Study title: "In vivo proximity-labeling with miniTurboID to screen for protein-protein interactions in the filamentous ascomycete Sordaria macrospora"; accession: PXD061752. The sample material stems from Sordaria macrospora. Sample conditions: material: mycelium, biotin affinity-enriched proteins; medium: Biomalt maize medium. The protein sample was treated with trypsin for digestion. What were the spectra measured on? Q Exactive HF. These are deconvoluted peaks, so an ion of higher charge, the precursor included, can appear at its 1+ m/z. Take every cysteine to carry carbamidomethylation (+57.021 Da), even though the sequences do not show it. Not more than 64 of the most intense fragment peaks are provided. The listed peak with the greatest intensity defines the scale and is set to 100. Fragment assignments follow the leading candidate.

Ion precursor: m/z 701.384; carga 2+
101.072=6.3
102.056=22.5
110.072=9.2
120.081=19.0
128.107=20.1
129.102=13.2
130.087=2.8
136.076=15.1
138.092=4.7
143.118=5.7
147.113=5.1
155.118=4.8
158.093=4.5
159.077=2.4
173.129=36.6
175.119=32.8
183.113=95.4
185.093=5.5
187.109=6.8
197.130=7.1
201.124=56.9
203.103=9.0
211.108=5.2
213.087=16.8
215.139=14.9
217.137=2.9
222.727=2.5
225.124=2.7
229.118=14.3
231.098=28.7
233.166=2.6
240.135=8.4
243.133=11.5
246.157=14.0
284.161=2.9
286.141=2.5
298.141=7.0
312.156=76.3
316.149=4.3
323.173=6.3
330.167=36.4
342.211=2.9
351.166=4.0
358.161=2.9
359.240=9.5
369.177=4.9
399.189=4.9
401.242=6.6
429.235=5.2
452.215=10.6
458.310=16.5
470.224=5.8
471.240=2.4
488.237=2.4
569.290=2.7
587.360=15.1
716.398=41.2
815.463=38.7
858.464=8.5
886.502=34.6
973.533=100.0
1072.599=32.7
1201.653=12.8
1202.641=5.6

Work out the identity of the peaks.
y1 (175.119), y2 (246.157), y3 (359.240), y4 (458.310), y6 (716.398), y7 (815.463), y8 (886.502), y9 (973.533), y10 (1072.599), y11 (1201.653), b2 (201.124), b3 (330.167), b4 (429.235), y1-NH3 (158.093), y3-NH3 (342.211), b2-H2O (183.113), b3-H2O (312.156), b6-H2O (569.290), a2 (173.129), a4 (401.242), int. SA (159.077), int. VS (187.109), int. TE-CO (203.103), int. EV-H2O (211.108), int. TE-H2O (213.087), int. EV (229.118), int. TE (231.098), int. EVS-H2O (298.141), int. EVS (316.149), int. VEE (358.161), imm. E (102.056)

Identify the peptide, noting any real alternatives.
VTEVSAVEEVLAR [secure, 99%]

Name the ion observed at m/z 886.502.
m/z 886.502 is assigned as y8, that is, the last 8 residues (AVEEVLAR), charge 1+.